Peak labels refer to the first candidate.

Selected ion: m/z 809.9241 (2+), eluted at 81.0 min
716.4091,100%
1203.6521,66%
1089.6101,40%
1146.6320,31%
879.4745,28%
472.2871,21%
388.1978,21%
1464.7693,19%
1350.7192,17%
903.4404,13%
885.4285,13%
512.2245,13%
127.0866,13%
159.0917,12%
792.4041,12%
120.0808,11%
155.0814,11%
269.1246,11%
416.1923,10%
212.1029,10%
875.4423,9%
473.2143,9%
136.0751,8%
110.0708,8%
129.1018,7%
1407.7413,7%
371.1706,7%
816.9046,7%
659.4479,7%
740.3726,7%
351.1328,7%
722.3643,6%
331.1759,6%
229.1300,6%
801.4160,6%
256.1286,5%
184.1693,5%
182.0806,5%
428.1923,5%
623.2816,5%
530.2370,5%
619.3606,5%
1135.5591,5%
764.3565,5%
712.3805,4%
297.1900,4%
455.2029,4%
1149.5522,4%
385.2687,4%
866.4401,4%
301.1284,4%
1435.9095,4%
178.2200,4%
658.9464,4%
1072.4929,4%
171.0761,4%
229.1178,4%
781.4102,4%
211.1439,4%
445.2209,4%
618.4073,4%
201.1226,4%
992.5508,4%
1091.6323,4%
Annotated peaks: y(4) at 472.2871, y(5) at 619.3606, y(6) at 716.4091, y(7) at 879.4745, y(8) at 992.5508, y(9) at 1089.6101, y(10) at 1146.6320, y(11) at 1203.6521, y(12) at 1350.7192, y(13) at 1407.7413, y(14) at 1464.7693, y(15)²⁺ at 781.4102, b(2) at 155.0814, b(3) at 212.1029, b(4) at 269.1246, b(5) at 416.1923, b(6) at 473.2143, b(7) at 530.2370, b(9) at 740.3726, b(10) at 903.4404, y(2)-H2O at 201.1226, b(6)-H2O at 455.2029, b(7)-H2O at 512.2245, b(9)-H2O at 722.3643, b(10)-H2O at 885.4285, a(2) at 127.0866, a(5) at 388.1978, a(6) at 445.2209, a(9) at 712.3805, a(10) at 875.4423, p-NH3²⁺ at 801.4160, PL internal at 211.1439, imm(F) at 120.0808, imm(Y) at 136.0751
Assignment: GPGGFGGPLYPFPRTV
Probability correct: 99%
Not ruled out: none
Molecular formula: C78H111N19O19
Theoretical neutral mass: 1617.8304 Da
Precursor mass error: +2.0 ppm
Intensity explained: 76%
Backbone bonds with an ion: 12 of 15
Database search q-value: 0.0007
Source protein: Hematopoietically-expressed homeobox protein HHEX (HHEX, Q03014)
Residues whose order the peaks leave open: P13-V16

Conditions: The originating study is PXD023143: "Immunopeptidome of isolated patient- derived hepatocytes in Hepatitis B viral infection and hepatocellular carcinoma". The sample analysed here came from Homo sapiens. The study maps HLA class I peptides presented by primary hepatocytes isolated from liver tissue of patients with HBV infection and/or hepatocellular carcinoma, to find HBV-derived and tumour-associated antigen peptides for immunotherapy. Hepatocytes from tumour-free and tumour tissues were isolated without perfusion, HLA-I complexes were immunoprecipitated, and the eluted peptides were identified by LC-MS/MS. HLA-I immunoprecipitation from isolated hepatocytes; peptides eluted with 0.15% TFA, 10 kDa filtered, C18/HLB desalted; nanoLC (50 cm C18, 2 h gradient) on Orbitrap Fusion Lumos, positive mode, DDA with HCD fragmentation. Experimental condition: extract: HLA-I bound peptides (immunoprecipitation). No protease step here; the peptides were measured undigested. The mass spectrometer used was Orbitrap Fusion Lumos, with HCD as the fragmentation method.